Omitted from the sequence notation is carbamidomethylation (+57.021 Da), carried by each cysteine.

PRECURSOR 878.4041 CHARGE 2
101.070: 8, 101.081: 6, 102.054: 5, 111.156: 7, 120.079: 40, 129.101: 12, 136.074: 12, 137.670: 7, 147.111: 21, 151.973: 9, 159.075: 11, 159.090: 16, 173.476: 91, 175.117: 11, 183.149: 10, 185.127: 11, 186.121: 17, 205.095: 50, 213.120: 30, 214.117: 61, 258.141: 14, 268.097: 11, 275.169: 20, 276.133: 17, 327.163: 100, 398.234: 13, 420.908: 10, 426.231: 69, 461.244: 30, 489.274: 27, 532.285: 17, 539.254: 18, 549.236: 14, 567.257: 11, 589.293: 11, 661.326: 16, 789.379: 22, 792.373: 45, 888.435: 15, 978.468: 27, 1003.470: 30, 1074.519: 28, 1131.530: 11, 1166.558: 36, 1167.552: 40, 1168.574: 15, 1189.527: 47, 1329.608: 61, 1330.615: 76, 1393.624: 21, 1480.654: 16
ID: FGASGFN[Deamidated]ADVQEAWQK
Confidence: 0.99
Lower-ranked matches: none found
Molecular formula: C79H110N20O26
Calculated monoisotopic mass: 1754.7900 Da
Precursor mass error: +2.1 ppm
Protein: Hemoglobin subunit beta-like protein (ROHU_017594, A0A498MT06)
Position in protein: 119-134
Organism: Labeo rohita
Residues whose order the peaks leave open: F1-G2, G5-F6
Ion assignments:
101.070: 8 "imm(Q)", 101.081: 6 "?", 102.054: 5 "imm(E)", 111.156: 7 "?", 120.079: 40 "imm(F)", 129.101: 12 "y_1-H2O", 136.074: 12 "?", 137.670: 7 "?", 147.111: 21 "y_1", 151.973: 9 "?", 159.075: 11 "?", 159.090: 16 "imm(W)", 173.476: 91 "?", 175.117: 11 "?", 183.149: 10 "?", 185.127: 11 "?", 186.121: 17 "?", 205.095: 50 "b_2", 213.120: 30 "?", 214.117: 61 "?", 258.141: 14 "y_2-NH3", 268.097: 11 "?", 275.169: 20 "y_2", 276.133: 17 "b_3", 327.163: 100 "?", 398.234: 13 "?", 420.908: 10 "?", 426.231: 69 "?", 461.244: 30 "y_3", 489.274: 27 "?", 532.285: 17 "y_4", 539.254: 18 "a_6", 549.236: 14 "b_6-H2O", 567.257: 11 "b_6", 589.293: 11 "?", 661.326: 16 "y_5", 789.379: 22 "y_6", 792.373: 45 "?", 888.435: 15 "y_7", 978.468: 27 "?", 1003.470: 30 "y_8", 1074.519: 28 "y_9", 1131.530: 11 "?", 1166.558: 36 "?", 1167.552: 40 "?", 1168.574: 15 "?", 1189.527: 47 "y_10", 1329.608: 61 "?", 1330.615: 76 "?", 1393.624: 21 "y_12", 1480.654: 16 "y_13"

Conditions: The sample was taken from Labeo rohita. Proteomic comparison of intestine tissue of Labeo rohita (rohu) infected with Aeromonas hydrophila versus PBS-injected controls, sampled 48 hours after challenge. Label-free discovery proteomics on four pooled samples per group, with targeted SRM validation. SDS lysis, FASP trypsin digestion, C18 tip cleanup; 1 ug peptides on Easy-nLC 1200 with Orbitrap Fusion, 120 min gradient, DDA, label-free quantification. Sample conditions: material: intestine tissue; treatment: vehicle (PBS injection); time: 48 hours post infection. Protein digestion was performed with trypsin. These are HCD spectra acquired on Orbitrap Fusion.